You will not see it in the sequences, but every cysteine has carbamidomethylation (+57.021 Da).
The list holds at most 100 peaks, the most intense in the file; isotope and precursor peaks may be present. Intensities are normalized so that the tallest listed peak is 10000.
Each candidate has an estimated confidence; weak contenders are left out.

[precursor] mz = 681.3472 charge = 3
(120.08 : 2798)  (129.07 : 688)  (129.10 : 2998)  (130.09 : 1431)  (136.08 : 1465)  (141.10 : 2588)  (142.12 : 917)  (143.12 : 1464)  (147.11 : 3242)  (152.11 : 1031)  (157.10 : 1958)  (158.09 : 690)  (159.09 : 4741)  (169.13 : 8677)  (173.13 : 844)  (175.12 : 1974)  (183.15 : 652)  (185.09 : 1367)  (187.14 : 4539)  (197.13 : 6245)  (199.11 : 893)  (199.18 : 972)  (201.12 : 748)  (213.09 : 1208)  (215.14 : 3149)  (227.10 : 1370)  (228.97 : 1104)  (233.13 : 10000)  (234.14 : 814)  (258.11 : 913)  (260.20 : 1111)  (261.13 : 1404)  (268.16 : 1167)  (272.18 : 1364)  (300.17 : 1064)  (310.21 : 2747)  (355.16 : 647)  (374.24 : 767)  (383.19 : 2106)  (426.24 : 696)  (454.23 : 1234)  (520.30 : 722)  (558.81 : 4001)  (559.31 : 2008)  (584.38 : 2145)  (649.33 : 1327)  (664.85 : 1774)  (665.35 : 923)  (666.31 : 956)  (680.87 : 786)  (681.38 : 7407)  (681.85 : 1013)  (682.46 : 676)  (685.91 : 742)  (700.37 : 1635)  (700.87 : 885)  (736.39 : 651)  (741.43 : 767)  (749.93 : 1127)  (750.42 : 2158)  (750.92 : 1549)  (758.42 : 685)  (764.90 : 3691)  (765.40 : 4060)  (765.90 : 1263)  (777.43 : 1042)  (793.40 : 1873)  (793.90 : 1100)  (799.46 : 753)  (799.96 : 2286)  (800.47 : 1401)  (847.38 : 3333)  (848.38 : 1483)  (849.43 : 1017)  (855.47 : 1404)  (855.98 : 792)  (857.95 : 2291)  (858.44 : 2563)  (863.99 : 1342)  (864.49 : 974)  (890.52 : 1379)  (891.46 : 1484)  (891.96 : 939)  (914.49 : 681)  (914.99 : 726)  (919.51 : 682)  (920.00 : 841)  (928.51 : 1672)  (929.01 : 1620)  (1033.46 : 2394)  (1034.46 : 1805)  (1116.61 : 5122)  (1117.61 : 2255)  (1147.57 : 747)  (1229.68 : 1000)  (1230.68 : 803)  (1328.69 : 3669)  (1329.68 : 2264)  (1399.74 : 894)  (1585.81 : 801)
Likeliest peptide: M[Oxidation]IPVADAPDPELKETLMR
Estimated confidence: 99%
Other candidates: none in contention
Backbone bonds with an ion: 10 of 17 | Measured neutral mass: 2041.020 Da | Stretches of unproven order: M1-I2, P3-V4, A5-D6, P8-D9, P10-E11, T15-M17
Ion assignments:
* 175.12 = y1
* 520.30 = y4
* 649.33 = y5
* 777.43 = y6
* 890.52 = y7
* 1116.61 = y9
* 558.81 = y9++
* 1328.69 = y11
* 664.85 = y11++
* 1399.74 = y12
* 700.37 = y12++
* 1585.81 = y14
* 793.40 = y14++
* 891.46 = y16++
* 261.13 = b2
* 158.09 = y1-NH3
* 197.13 = b2-CH4SO
* 233.13 = a2
* 258.11 = ADA internal
* 268.16 = PVA internal
* 310.21 = IPV internal
* 355.16 = ADAP internal
* 383.19 = PVAD internal
* 234.14 = a2 isotope
* 559.31 = y9++ isotope
* 665.35 = y11++ isotope
* 700.87 = y12++ isotope
* 793.90 = y14++ isotope
* 891.96 = y16++ isotope
* 1117.61 = y9 isotope
* 1329.68 = y11 isotope

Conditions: Experimental condition: organism: Metallosphaera javensis; material: whole cells; treatment: none (host monoculture). The proteins had been digested by trypsin. Instrument: Orbitrap Exploris 480 (fragmentation by HCD).